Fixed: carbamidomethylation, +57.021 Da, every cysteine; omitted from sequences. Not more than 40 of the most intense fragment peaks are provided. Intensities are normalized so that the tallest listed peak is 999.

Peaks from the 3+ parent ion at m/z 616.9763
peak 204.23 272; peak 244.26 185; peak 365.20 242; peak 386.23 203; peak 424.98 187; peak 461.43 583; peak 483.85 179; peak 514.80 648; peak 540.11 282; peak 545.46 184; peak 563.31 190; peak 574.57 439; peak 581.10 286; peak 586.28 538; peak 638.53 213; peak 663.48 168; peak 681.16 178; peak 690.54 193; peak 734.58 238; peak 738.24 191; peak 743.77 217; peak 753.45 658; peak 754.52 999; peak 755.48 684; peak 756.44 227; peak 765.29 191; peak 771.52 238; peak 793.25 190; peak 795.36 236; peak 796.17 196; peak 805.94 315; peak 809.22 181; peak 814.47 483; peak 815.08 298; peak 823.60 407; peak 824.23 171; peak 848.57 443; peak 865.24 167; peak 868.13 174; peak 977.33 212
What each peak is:
y2 204.23
b7^2 386.23
y8^2 424.98
y5 461.43
y10^2 540.11
y6 574.57
b5 586.28
b11^2 638.53
y7 734.58
b7-H2O 753.45
b7-NH3 754.52
b7 771.52
b15-H2O^2 814.47
b15^2 823.60
y8 848.57
First choice: TKENINATENCISAVGK
Conf.: 0.99
Alternative assignments: n/a
Molecular formula: C75H129N23O29S
Calculated monoisotopic mass: 1847.9047 Da
Intensity explained: 50%
Backbone bonds with an ion: 7 of 16
Protein: Importin 5 (IPO5, A0ABI0P597)
Protein positions: 962-978
Neutral mass: 1847.907 Da
Order not fixed by the main ion series: T1-I5, N6-A7, T8-E9, S13-V15, G16-K17

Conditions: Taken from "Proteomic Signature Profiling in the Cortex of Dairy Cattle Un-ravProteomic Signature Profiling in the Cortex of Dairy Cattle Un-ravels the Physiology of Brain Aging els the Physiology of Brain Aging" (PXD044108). The sample derives from Bos taurus. The sample: material: brain cortex; health: healthy; treatment: adult (7-12 years). For digestion, trypsin was used. Acquisition details: instrument LTQ Orbitrap, fragmentation CID. MS2 resolution: low (0.5 m/z tolerance).